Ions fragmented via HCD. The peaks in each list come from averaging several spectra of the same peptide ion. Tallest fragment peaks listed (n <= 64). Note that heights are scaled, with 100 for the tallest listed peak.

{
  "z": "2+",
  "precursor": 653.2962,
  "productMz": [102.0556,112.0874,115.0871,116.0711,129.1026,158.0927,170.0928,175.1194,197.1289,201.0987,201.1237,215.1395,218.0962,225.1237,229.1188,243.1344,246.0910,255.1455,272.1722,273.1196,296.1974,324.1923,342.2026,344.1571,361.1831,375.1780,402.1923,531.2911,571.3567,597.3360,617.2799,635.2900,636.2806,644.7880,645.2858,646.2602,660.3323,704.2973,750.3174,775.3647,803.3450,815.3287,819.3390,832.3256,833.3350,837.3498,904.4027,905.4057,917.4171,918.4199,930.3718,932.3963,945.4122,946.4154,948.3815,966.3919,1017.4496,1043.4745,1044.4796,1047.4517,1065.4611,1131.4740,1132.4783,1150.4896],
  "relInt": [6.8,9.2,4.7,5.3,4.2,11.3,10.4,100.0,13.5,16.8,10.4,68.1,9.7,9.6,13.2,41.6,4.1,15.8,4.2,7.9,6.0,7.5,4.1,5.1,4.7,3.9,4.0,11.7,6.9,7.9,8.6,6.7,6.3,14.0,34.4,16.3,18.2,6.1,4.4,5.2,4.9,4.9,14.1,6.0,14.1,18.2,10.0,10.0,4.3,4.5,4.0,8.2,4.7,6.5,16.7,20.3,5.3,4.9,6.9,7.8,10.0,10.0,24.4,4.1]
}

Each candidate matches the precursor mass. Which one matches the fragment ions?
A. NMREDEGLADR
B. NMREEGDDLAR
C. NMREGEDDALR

Selected: A, NMREDEGLADR.

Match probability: 99%
Identified fragments: 102.0556 Imm-E | 112.0874 Imm-R-17 | 158.0927 y1-17 | 175.1194 y1 | 218.0962 a2 | 246.0910 b2 | 273.1196 y2-17 | 344.1571 y3-17 | 361.1831 y3 | 402.1923 b3 | 531.2911 y5 | 644.7880 p-17^2 | 646.2602 b5 | 660.3323 y6 | 775.3647 y7 | 832.3256 b7 | 904.4027 y8 | 905.4057 y8 isotope | 917.4171 a8 | 918.4199 a8 isotope | 945.4122 b8 | 1043.4745 y9-17 | 1131.4740 b10